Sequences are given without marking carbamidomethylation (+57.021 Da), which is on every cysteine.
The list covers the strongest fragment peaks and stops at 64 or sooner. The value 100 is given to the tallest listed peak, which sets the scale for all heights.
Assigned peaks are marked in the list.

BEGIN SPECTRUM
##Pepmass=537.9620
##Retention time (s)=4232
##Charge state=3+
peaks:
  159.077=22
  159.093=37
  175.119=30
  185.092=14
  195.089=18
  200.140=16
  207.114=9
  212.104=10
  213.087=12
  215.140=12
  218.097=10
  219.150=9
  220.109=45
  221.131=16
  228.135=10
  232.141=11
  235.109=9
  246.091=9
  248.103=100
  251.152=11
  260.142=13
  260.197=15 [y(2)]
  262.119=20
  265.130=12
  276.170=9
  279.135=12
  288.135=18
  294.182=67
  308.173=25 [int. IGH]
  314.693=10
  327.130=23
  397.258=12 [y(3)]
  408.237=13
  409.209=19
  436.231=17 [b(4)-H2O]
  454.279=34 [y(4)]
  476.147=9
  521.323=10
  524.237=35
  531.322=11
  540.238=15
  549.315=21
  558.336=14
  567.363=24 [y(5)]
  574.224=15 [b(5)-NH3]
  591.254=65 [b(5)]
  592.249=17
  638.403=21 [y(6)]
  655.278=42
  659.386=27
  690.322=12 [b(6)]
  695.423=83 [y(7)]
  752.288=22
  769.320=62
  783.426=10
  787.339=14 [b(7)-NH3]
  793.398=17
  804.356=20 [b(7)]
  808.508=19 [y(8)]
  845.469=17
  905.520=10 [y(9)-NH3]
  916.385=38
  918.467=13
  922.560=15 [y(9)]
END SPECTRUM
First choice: NKPNDVNLGAIGHLK, carrying a sodium ion in place of a proton (+21.982 Da) at an undetermined site 90%

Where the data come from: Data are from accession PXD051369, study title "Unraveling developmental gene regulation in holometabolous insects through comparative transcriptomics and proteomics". The analysed material came from Bombyx mori. Digest: trypsin. Instrument: Orbitrap Exploris 480; fragmentation: HCD.